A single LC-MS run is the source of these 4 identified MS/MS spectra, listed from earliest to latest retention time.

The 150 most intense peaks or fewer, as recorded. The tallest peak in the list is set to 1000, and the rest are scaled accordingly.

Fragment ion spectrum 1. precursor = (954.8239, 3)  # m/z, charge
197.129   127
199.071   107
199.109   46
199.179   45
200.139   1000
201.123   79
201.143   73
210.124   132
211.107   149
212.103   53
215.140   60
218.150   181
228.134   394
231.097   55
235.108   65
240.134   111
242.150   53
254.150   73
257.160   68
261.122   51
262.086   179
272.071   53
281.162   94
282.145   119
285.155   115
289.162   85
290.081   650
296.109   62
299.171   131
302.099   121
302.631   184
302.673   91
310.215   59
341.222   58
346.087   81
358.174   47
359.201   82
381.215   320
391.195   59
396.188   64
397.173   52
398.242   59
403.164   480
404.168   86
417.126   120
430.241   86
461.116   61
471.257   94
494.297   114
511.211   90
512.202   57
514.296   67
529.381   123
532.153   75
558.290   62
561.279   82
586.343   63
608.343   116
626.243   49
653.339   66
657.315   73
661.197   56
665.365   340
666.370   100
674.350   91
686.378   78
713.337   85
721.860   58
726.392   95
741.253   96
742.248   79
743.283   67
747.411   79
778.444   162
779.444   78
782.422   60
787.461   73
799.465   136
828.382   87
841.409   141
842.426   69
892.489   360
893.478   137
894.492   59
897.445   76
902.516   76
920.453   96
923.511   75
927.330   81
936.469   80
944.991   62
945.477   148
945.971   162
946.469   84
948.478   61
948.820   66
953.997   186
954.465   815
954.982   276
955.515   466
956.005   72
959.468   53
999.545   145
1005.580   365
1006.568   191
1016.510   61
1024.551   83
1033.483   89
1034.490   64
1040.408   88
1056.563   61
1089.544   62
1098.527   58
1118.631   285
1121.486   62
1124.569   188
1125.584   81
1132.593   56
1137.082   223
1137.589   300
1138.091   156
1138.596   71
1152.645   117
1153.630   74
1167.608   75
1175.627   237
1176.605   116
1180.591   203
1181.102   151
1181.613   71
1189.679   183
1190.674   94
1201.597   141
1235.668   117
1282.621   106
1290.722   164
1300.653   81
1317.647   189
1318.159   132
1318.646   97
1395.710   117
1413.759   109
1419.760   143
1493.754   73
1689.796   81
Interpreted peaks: 218.150 y2+, 381.215 y3+, 494.297 y4+, 608.343 y5+, 665.365 y6+, 778.444 y7+, 892.489 y8+, 1005.580 y9+, 1189.679 y11+, 1290.722 y12+, 1419.760 y13+, 902.516 y16++, 1317.647 y24++, 228.134 b2+, 299.171 b3+, 201.123 y2-NH3+, 210.124 b2-H2O+, 211.107 b2-NH3+, 281.162 b3-H2O+, 282.145 b3-NH3+, 396.188 b4-H2O+, 397.173 b4-NH3+, 511.211 b5-H2O+, 512.202 b5-NH3+, 626.243 b6-H2O+, 927.330 b9-H2O+, 1040.408 b10-H2O+, 713.337 b13-NH3++, 828.382 b15-NH3++, 200.139 a2+, 948.478 precursor-H2O+++, 285.155 NLG internal, 302.099 ADD internal, 346.087 DDD internal, 391.195 NIY internal, 398.242 INLG internal, 417.126 ADDD internal, 461.116 DDDD internal, 514.296 KQKE internal, 201.143 a2+ M+1, 666.370 y6+ M+1, 779.444 y7+ M+1, 948.820 precursor-H2O+++ M+1, 1190.674 y11+ M+1, 1318.159 y24++ M+1
Assignment: QVADDDDEGIKQKETAIINLGNIYAK isolated at M+1
Confidence in the match: near certain, 99%
PTMs: none
Bond coverage: 14 of 25
Measured neutral mass: 2861.450 Da (M+1 peak)

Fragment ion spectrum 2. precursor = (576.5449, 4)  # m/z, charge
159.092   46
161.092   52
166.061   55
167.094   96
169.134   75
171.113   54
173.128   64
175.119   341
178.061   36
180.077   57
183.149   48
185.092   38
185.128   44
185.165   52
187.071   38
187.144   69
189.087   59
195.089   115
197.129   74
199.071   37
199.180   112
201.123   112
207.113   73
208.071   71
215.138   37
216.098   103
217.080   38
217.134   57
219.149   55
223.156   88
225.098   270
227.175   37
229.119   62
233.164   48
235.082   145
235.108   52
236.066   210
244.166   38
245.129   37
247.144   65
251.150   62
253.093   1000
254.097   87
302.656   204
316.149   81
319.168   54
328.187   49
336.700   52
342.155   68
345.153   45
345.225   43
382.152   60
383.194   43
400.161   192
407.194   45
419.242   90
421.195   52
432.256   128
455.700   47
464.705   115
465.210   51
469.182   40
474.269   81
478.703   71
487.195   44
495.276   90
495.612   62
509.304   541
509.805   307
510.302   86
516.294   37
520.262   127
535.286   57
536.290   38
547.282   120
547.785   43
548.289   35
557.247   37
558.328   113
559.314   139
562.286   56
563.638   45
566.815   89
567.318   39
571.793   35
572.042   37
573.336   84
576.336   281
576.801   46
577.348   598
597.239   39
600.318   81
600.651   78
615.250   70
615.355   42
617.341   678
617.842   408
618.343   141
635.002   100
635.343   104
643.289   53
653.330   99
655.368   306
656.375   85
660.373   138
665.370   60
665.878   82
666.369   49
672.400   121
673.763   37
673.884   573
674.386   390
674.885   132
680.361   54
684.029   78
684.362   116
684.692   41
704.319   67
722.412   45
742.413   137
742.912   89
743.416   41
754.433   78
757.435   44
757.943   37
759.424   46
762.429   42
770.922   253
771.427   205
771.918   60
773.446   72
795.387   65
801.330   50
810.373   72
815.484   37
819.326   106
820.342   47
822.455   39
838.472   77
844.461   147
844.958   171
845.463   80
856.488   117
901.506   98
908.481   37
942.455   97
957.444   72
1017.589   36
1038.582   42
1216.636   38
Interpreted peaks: 175.119 y1+, 419.242 y3+, 672.400 y5+, 336.700 y5++, 1017.589 y8+, 509.304 y8++, 566.815 y9++, 617.341 y10++, 673.884 y11++, 742.413 y12++, 495.276 y12+++, 770.922 y13++, 844.461 y14++, 908.481 y15++, 635.002 y16+++, 684.029 y17+++, 253.093 b2+, 400.161 b3+, 487.195 b4+, 615.250 b5+, 478.703 b8++, 643.289 b11++, 942.455 b16++, 655.368 y5-NH3+, 328.187 y5-NH3++, 754.433 y6-NH3+, 901.506 y7-NH3+, 1216.636 y10-NH3+, 665.370 y11-NH3++, 235.082 b2-H2O+, 382.152 b3-H2O+, 469.182 b4-H2O+, 597.239 b5-H2O+, 801.330 b7-H2O+, 225.098 a2+, 571.793 precursor-H2O++++, 572.042 precursor-NH3++++, 167.094 GH-CO internal, 169.134 VP-CO internal, 187.144 IT-CO internal, 189.087 TD-CO internal, 195.089 GH internal, 197.129 VP internal, 199.071 TD-H2O internal, 207.113 FS-CO internal, 215.138 IT internal, 216.098 SQ internal, 217.080 TD internal, 217.134 PF-CO internal, 219.149 VF-CO internal, 223.156 HI-CO internal, 235.108 FS internal, 245.129 PF internal, 247.144 VF internal, 251.150 HI internal, 316.149 TDV internal, 342.155 FGH internal, 254.097 b2+ M+1, 495.612 y12+++ M+1, 509.805 y8++ M+1, 510.302 y8++ M+2, 567.318 y9++ M+1, 617.842 y10++ M+1, 618.343 y10++ M+2, 656.375 y5-NH3+ M+1, 674.386 y11++ M+1, 674.885 y11++ M+2, 684.362 y17+++ M+1, 684.692 y17+++ M+2, 742.912 y12++ M+1, 743.416 y12++ M+2, 771.427 y13++ M+1, 844.958 y14++ M+1, 845.463 y14++ M+2
Assignment: DHFSQFGHITDVFVPRPFR isolated at M+1
Confidence in the match: near certain, 99%
PTMs: none
Bond coverage: 13 of 18
Measured neutral mass: 2302.150 Da (M+1 peak)

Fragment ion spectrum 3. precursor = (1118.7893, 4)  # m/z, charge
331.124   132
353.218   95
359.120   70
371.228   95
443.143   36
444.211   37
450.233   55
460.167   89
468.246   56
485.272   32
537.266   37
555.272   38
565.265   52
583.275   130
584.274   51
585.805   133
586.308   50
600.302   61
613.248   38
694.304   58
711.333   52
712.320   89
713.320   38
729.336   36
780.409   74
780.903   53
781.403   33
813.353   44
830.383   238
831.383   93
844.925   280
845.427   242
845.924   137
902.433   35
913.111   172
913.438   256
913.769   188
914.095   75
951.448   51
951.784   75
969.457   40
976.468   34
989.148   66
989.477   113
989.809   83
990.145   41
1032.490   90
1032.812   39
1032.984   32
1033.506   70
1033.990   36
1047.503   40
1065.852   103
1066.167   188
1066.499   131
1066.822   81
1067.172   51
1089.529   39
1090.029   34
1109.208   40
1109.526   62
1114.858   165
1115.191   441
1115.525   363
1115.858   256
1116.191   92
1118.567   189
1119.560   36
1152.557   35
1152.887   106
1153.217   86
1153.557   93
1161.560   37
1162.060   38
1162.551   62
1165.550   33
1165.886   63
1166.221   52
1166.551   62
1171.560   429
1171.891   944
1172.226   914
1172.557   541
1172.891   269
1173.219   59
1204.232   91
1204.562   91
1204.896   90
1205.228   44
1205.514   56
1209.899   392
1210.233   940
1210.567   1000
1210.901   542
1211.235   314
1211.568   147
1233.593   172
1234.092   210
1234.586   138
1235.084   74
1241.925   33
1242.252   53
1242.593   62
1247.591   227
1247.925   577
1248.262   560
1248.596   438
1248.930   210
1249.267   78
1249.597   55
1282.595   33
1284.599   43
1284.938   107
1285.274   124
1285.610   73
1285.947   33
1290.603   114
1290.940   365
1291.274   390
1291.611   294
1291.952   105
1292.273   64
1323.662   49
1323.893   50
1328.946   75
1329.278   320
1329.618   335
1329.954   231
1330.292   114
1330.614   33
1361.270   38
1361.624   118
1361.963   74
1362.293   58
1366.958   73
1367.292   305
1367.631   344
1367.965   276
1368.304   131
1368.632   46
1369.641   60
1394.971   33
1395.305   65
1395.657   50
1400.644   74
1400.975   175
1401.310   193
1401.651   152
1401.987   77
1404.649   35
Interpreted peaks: 830.383 y7+, 585.805 y10++, 780.409 y13++, 844.925 y14++, 902.433 y15++, 1089.529 y18++, 1161.560 y20++, 1233.593 y22++, 913.111 y24+++, 951.448 y25+++, 989.148 y26+++, 1065.852 y28+++, 1114.858 y29+++, 1152.557 y30+++, 1171.560 y31+++, 1209.899 y32+++, 1247.591 y33+++, 1290.603 y34+++, 1328.946 y35+++, 1366.958 y36+++, 1400.644 y37+++, 371.228 b4+, 485.272 b5+, 600.302 b6+, 729.336 b7+, 813.353 y7-NH3+, 969.457 y8-NH3+, 1282.595 y23-NH3++, 353.218 b4-H2O+, 468.246 b5-NH3+, 583.275 b6-NH3+, 711.333 b7-H2O+, 712.320 b7-NH3+, 1109.526 b11-H2O+, 331.124 TND internal, 359.120 NDE internal, 444.211 LTND internal, 460.167 TNDE internal, 584.274 b6-NH3+ M+1, 586.308 y10++ M+1, 713.320 b7-NH3+ M+1, 780.903 y13++ M+1, 781.403 y13++ M+2, 831.383 y7+ M+1, 845.427 y14++ M+1, 845.924 y14++ M+2, 913.438 y24+++ M+1, 913.769 y24+++ M+2, 951.784 y25+++ M+1, 989.477 y26+++ M+1, 989.809 y26+++ M+2, 990.145 y26+++ M+3, 1090.029 y18++ M+1, 1115.191 y29+++ M+1, 1115.525 y29+++ M+2, 1115.858 y29+++ M+3, 1152.887 y30+++ M+1, 1153.217 y30+++ M+2, 1153.557 y30+++ M+3, 1162.060 y20++ M+1, 1171.891 y31+++ M+1, 1172.226 y31+++ M+2, 1172.557 y31+++ M+3, 1210.233 y32+++ M+1, 1210.567 y32+++ M+2, 1210.901 y32+++ M+3, 1234.092 y22++ M+1, 1234.586 y22++ M+2, 1235.084 y22++ M+3, 1247.925 y33+++ M+1, 1248.262 y33+++ M+2, 1248.596 y33+++ M+3, 1290.940 y34+++ M+1, 1291.274 y34+++ M+2, 1291.611 y34+++ M+3, 1329.278 y35+++ M+1, 1329.618 y35+++ M+2, 1329.954 y35+++ M+3, 1367.292 y36+++ M+1, 1367.631 y36+++ M+2, 1367.965 y36+++ M+3, 1400.975 y37+++ M+1, 1401.310 y37+++ M+2, 1401.651 y37+++ M+3
Assignment: VGLTNDEIDGLFTEIDRDGSGSINFDEFLEALRPPMSENR isolated at M+3
Confidence in the match: near certain, 99%
PTMs: none
Bond coverage: 21 of 39
Measured neutral mass: 4471.128 Da (M+3 peak)

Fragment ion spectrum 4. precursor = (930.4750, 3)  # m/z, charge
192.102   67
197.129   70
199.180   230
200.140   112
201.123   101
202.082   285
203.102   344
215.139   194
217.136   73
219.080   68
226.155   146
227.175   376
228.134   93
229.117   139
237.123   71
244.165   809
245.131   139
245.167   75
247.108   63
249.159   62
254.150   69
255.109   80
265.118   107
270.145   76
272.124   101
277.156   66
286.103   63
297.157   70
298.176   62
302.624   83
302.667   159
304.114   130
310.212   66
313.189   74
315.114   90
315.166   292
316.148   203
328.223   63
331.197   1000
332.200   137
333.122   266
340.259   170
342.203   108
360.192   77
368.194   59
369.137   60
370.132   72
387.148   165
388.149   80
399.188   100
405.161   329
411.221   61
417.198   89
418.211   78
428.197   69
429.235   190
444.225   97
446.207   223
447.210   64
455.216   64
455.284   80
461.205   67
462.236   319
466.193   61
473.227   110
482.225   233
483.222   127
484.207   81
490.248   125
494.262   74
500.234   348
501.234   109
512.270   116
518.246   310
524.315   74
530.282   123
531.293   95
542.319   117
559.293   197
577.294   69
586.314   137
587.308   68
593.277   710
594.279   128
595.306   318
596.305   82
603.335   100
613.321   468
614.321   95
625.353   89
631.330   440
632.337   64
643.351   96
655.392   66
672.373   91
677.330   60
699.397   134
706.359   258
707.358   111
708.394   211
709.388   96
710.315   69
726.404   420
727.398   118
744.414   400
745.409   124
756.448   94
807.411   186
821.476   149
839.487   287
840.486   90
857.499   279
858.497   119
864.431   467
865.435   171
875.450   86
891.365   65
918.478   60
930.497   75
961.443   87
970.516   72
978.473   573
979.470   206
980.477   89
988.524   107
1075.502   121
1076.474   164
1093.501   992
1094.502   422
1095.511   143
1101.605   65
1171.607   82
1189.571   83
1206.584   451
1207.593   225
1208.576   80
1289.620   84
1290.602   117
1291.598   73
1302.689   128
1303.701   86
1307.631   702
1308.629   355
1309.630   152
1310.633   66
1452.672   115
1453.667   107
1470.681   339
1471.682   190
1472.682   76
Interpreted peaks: 244.165 y2+, 331.197 y3+, 462.236 y4+, 593.277 y5+, 706.359 y6+, 807.411 y7+, 864.431 y8+, 978.473 y9+, 1093.501 y10+, 1206.584 y11+, 1307.631 y12+, 203.102 b2+, 405.161 b4+, 518.246 b5+, 631.330 b6+, 744.414 b7+, 857.499 b8+, 226.155 y2-H2O+, 313.189 y3-H2O+, 444.225 y4-H2O+, 961.443 y9-NH3+, 1076.474 y10-NH3+, 1289.620 y12-H2O+, 1290.602 y12-NH3+, 272.124 b3-H2O+, 387.148 b4-H2O+, 500.234 b5-H2O+, 613.321 b6-H2O+, 726.404 b7-H2O+, 839.487 b8-H2O+, 490.248 a5+, 603.335 a6+, 197.129 TL-H2O internal, 199.180 LL-CO internal, 200.140 NL-CO internal, 201.123 DL-CO internal, 202.082 SN internal, 215.139 TL internal, 217.136 IM-CO internal, 219.080 MS internal, 227.175 LL internal, 228.134 NL internal, 229.117 DL internal, 237.123 YT-CO internal, 245.131 IM internal, 247.108 YT-H2O internal, 249.159 LY-CO internal, 265.118 YT internal, 277.156 LY internal, 286.103 TSD-H2O internal, 297.157 SNL-H2O internal, 304.114 TSD internal, 315.166 SNL internal, 316.148 SDL internal, 340.259 LLL internal, 342.203 DLL internal, 388.149 DNGT internal, 417.198 TSDL internal, 429.235 SDLL internal, 455.284 DLLL internal, 245.167 y2+ M+1, 332.200 y3+ M+1, 501.234 b5-H2O+ M+1, 594.279 y5+ M+1, 614.321 b6-H2O+ M+1, 632.337 b6+ M+1, 707.358 y6+ M+1, 840.486 b8-H2O+ M+1, 858.497 b8+ M+1, 865.435 y8+ M+1, 979.470 y9+ M+1, 980.477 y9+ M+2, 1094.502 y10+ M+1, 1095.511 y10+ M+2, 1207.593 y11+ M+1, 1291.598 y12-NH3+ M+1, 1308.629 y12+ M+1, 1309.630 y12+ M+2, 1310.633 y12+ M+3
Assignment: TTSDLLLLM(ox)SNLYTLDNGTIMMSPK isolated at M+1
Confidence in the match: very likely, 85%
Close rivals: something else, long shot, 15%
PTMs: oxidation on M9
Bond coverage: 17 of 24
Measured neutral mass: 2788.403 Da (M+1 peak)

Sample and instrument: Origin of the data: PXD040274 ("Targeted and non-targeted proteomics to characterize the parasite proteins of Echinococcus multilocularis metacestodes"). The sample comes from Echinococcus multilocularis. The study characterises the proteome of in vitro grown Echinococcus multilocularis metacestodes, comparing vesicle tissue, vesicle fluid and conditioned culture medium, plus vesicle fluid from infected mice, and uses targeted proteomics to follow uptake of HA-tagged antigen B subunits. Recorded for this sample: material: metacestode vesicle tissue; method: nanoLC C18, Q Exactive, data-dependent label-free. Enzyme used for proteolysis: trypsin. Precursors were fragmented using HCD.